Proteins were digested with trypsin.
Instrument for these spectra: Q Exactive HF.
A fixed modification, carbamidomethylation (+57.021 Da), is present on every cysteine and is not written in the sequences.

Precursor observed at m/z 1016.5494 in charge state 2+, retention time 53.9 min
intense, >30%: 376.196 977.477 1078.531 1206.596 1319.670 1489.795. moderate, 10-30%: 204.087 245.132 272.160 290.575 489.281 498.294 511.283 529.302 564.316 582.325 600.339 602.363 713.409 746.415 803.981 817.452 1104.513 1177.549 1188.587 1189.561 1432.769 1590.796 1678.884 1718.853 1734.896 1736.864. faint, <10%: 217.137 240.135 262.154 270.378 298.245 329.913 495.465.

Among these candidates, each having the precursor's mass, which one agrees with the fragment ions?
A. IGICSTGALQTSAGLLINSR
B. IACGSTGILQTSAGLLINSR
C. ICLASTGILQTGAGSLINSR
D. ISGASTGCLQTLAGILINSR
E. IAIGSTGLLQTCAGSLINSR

E = IAIGSTGLLQTCAGSLINSR.

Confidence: 99%
Explained peaks: y2 262.15, y3 376.20, y4 489.28, y5 602.36, y7 746.42, y8 817.45, y9 977.48, y10 1078.53, y11 1206.60, y12 1319.67, y13 1432.77, y14 1489.80, y15 1590.80, y17 1734.90, b7 600.34, b8 713.41, y11-H2O 1188.59, y11-NH3 1189.56, b7-H2O 582.33, internal TGL 272.16